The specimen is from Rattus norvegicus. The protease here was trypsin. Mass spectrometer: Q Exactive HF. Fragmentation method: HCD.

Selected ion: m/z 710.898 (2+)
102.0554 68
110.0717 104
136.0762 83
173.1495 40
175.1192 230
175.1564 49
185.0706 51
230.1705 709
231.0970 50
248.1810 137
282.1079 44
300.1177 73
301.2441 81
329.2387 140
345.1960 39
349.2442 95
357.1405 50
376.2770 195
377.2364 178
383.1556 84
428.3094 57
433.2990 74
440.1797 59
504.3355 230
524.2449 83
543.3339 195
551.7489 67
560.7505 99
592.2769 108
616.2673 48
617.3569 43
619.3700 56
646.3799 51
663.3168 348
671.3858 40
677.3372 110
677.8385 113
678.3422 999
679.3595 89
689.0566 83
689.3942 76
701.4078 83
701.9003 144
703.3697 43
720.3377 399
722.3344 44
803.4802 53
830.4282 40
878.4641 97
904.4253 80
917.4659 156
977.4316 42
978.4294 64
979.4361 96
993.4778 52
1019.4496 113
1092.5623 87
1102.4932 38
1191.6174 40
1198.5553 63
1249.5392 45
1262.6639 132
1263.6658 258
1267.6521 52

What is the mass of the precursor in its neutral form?
M = (m/z − 1.00728) × 2 = 1419.781 Da.

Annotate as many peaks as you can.
intact tag 230.1705
a1 301.2441
b1 329.2387
y1 376.2770
b2 428.3094
y2 504.3355
b3 543.3339
y3 619.3700
b4 671.3858
precursor-H2O 2+ 701.9003
y5 878.4641
b6 917.4659
y6 993.4778
y7 1092.5623

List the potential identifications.
- [TMT6plex]-VVDQMDQK[TMT6plex]: 99%

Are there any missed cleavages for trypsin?
Missed sites: 0.

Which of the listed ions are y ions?
y1, y2, y3, y5, y6 and y7.

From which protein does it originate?
Polypeptide N-acetylgalactosaminyltransferase 11 (Galnt11, Q6P6V1), residues 581 to 588.

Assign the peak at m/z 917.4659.
m/z 917.4659 is due to b6, that is, the first 6 residues (VVDQMD), charge 1+.